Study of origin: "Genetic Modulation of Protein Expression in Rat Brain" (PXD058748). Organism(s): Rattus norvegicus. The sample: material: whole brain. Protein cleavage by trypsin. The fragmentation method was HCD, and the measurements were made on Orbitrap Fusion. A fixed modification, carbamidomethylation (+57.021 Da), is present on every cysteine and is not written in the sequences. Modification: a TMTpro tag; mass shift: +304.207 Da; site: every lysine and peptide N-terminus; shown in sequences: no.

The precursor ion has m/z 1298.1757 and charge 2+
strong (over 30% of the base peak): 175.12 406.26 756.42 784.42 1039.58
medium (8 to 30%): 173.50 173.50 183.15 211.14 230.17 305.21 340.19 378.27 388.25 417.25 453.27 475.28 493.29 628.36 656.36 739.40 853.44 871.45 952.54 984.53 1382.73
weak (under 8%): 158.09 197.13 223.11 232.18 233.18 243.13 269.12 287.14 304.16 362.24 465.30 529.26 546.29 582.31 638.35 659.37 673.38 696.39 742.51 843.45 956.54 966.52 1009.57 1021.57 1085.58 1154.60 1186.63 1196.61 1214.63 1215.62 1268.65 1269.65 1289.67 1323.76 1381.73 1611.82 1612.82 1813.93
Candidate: TSYQSLTELNDSPVPLELER
Posterior probability: 99%
Alternative assignments: nothing close
Molecular formula: C107[13C]7H184N26[15N]2O40 | Share of listed intensity explained: 83% | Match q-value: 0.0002 | Protein match: Syntaxin binding protein 5L (Stxbp5l, D3ZU84) | Order not fixed by the main ion series: P13-V14
Fragment matches: y1 +R (175.12), y2 +E (304.16), y3 +L (417.25), y4 +E (546.29), y5 +L (659.37), y6 +P (756.42), y8 +PV (952.54), y9 +S (1039.58), y10 +D (1154.60), y11 +N (1268.65), y12 +L (1381.73), y14 +TE (1611.82), b1 +T (406.26), b2 +S (493.29), b3 +Y (656.36), b4 +Q (784.42), b5 +S (871.45), b6 +L (984.53), b7 +T (1085.58), b8 +E (1214.63), y1-NH3 (158.09), y2-NH3 (287.14), y4-NH3 (529.26), y6-NH3 (739.40), y9-H2O (1021.57), b2-H2O (475.28), b3-H2O (638.35), b5-H2O (853.44), b6-H2O (966.52), b8-H2O (1196.61), a1 (378.27), a2 (465.30), a3 (628.36), a5 (843.45), a6 (956.54), a8 (1186.63), prec-NH3++ (1289.67), internal-PL-CO (183.15), internal-PV (197.13), internal-PL (211.14), internal-EL (243.13), internal-PLE (340.19), internal-PLEL (453.27), internal-PLELE (582.31), whole tag (305.21), b8 M+1 (1215.62), y11 M+1 (1269.65), y14 M+1 (1612.82)